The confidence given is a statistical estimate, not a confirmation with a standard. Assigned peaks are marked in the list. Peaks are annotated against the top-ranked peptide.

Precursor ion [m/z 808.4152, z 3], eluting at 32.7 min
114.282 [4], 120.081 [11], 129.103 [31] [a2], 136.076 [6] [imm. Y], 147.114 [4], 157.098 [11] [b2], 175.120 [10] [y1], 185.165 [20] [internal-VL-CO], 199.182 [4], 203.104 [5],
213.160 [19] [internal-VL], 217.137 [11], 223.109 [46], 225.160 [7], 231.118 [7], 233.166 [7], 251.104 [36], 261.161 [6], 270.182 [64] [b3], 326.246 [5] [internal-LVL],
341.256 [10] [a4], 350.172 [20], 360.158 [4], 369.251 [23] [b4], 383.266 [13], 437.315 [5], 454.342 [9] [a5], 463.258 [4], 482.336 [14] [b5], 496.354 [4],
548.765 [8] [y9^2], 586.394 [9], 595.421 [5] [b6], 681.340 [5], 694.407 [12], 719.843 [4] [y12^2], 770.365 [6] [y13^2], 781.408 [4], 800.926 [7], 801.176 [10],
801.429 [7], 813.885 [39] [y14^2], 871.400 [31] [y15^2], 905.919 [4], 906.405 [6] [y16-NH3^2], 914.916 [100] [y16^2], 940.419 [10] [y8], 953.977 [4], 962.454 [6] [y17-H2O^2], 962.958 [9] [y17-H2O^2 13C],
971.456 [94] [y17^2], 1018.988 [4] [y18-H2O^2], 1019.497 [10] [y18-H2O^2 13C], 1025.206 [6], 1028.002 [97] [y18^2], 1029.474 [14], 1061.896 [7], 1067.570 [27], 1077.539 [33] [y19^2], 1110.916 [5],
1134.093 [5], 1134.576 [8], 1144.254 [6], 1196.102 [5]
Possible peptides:
* GVLVLLSDSTNVERPGYTMSER | 0.99
Mods: none; Theoretical neutral mass: 2422.2162 Da; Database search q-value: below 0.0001; Order not shown by the fragments: G1-V2, N11-E13, P15-E21

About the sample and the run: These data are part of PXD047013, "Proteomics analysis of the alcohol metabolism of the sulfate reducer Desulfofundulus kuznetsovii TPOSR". Sampled organism(s): Desulfofundulus sp. TPOSR. Cell pellets sonicated in Tris-HCl, reduced (DTT), denatured (urea), alkylated (acrylamide), protein aggregation capture on magnetic beads, trypsin digestion, C8 cleanup; nanoLC C18 50 min gradient, Orbitrap Exploris 480 MS/MS, label-free quantification. Recorded for this sample: strain: TPOSR (DSM 110707); genome: GCF_011393055.1; material: cells; treatment: lactate (20 mM) as electron donor; time: mid-exponential phase. The sample was digested using trypsin. Run on Orbitrap Exploris 480, fragmented with HCD.